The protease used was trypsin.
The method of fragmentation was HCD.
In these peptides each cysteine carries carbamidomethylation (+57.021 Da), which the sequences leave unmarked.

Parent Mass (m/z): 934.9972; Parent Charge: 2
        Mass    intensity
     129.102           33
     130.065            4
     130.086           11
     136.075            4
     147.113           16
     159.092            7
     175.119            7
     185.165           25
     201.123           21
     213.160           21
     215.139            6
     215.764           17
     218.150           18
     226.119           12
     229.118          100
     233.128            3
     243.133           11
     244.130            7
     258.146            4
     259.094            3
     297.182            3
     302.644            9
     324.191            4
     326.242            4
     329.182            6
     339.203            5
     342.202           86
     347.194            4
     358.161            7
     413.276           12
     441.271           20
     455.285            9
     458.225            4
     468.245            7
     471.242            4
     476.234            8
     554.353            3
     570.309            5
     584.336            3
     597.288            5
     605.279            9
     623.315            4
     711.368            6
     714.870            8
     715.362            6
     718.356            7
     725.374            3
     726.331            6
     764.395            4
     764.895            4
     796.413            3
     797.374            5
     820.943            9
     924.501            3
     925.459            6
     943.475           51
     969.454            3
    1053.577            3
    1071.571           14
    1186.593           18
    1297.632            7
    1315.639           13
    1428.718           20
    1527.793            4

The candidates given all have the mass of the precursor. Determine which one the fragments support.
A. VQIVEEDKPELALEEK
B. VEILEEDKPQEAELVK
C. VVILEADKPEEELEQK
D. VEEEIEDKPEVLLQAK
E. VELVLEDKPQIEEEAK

VELVLEDKPQIEEEAK, option E. Totals of matched b and y ions: 4 for A, 8 for B, 3 for C, 6 for D and 19 for E.

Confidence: 99%
Peak assignments:
* 129.102 = y1-18
* 130.086 = y1-17
* 147.113 = y1
* 185.165 = int LV-28
* 201.123 = a2
* 213.160 = int LV
* 215.139 = int EL-28
* 218.150 = y2
* 226.119 = int PQ
* 229.118 = b2
* 243.133 = int EL
* 244.130 = int DK
* 259.094 = int EE
* 324.191 = b3-18
* 326.242 = int LVL
* 329.182 = y3-18
* 339.203 = int PQI
* 342.202 = b3
* 347.194 = y3
* 358.161 = int LED
* 413.276 = a4
* 441.271 = b4
* 455.285 = int ELVL
* 458.225 = y4-18
* 468.245 = int PQIE
* 476.234 = y4
* 554.353 = b5
* 597.288 = int PQIEE
* 605.279 = y5
* 714.870 = y12^2
* 718.356 = y6
* 726.331 = int PQIEEE
* 764.395 = y13^2
* 764.895 = y13^2 M+1
* 820.943 = y14^2
* 925.459 = y8-18
* 943.475 = y8
* 1071.571 = y9
* 1186.593 = y10
* 1297.632 = y11-18
* 1315.639 = y11
* 1428.718 = y12
* 1527.793 = y13